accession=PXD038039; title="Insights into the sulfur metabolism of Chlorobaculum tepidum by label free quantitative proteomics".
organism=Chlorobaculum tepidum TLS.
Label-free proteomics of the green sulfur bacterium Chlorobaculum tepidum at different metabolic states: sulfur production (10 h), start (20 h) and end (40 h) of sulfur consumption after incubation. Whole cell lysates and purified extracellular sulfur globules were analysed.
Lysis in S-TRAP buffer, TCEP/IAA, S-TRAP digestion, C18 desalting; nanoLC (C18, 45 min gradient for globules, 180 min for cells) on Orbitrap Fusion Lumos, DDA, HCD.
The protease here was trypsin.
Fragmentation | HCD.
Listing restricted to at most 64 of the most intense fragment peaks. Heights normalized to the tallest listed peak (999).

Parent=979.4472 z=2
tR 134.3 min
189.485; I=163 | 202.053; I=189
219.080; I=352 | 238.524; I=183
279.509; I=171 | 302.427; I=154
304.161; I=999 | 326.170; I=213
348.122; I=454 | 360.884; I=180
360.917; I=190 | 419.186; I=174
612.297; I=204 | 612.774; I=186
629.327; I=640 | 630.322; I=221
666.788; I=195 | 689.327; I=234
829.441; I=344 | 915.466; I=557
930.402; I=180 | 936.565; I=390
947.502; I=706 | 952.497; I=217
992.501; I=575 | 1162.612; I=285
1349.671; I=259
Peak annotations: y2 at 304.161; y3 at 419.186; y5 at 629.327; y7 at 829.441; y8 at 992.501; y10 at 1162.612; b2 at 219.080; b3 at 348.122; y5-NH3 at 612.297; int PID at 326.170
Peptide matches: {"AM[+15.9949]EFDGEAVYSLPIDER": "99%"}
Calculated monoisotopic mass: 1956.8775 Da
Bonds covered: 8 of 16
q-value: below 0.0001
Protein match: 3-isopropylmalate dehydratase, large subunit, putative (CT0614, Q8KER8)
Observed mass: 1956.880 Da
Order not shown by the fragments: A1-M2, F4-E7, A8-V9, S11-L12, P13-I14, E16-R17